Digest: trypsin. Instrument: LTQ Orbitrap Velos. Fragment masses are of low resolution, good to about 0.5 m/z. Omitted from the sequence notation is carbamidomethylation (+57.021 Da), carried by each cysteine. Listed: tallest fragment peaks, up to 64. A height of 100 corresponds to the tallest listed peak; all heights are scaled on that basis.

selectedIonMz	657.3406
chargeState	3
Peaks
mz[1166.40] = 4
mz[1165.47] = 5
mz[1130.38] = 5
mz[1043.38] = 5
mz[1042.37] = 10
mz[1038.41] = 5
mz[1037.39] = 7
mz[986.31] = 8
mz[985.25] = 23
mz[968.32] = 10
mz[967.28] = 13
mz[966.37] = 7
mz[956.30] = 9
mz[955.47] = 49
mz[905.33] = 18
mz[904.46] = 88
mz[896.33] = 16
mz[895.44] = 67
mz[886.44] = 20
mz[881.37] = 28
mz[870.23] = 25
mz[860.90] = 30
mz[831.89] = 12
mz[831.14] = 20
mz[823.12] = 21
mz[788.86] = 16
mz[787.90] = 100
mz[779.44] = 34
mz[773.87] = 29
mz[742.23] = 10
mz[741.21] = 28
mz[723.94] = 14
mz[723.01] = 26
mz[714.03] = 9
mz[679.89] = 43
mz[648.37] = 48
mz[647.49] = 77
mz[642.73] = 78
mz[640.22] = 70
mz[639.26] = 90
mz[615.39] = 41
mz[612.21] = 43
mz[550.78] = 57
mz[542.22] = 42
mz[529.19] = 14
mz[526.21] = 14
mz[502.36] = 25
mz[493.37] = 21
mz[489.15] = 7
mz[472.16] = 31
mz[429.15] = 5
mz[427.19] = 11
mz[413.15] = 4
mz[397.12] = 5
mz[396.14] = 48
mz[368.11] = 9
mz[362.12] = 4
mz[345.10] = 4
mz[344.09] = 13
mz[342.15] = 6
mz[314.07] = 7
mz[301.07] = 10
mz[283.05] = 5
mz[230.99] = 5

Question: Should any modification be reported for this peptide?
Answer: Yes, a heavy SILAC label on R1, a heavy SILAC label on R8 and a heavy SILAC label on R16.

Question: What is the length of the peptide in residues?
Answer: Length: 16 residues.

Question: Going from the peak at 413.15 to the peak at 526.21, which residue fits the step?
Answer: With a residue mass of 113.08, leucine or isoleucine (L/I) matches the gap of 113.06.

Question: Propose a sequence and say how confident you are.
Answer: R(+6)SYLTPVR(+6)DEESESQR(+6) [99%]

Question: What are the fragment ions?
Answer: {"b13(2+)": 787.90, "y15(2+)": 904.46, "b15(2+)": 895.44, "b9(2+)": 550.78, "y3": 396.14, "y5": 612.21, "b11(2+)": 679.89, "b10(2+)": 615.39, "y13(2+)": 779.44, "y14(2+)": 860.90, "y6": 741.21, "y12(2+) or b12(2+)": 723.01, "y7": 870.23, "y8": 985.25, "b8(2+) or y8(2+)": 493.37, "b14(2+)": 831.14, "b15-H2O(2+)": 886.44, "b4": 526.21, "y8-H2O": 967.28, "y8-H2O 13C": 968.32, "y6 13C": 742.23, "y8 13C": 986.31, "b5(2+)": 314.07, "y9-NH3": 1130.38, "y3 13C": 397.12, "b3": 413.15}

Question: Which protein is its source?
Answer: Protein phosphatase 1 regulatory subunit 12A (PPP1R12A, O14974), residues 667 to 682.

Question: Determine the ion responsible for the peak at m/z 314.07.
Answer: What appears at m/z 314.07 is b5(2+), namely the first 5 residues (RSYLT), charge 2+.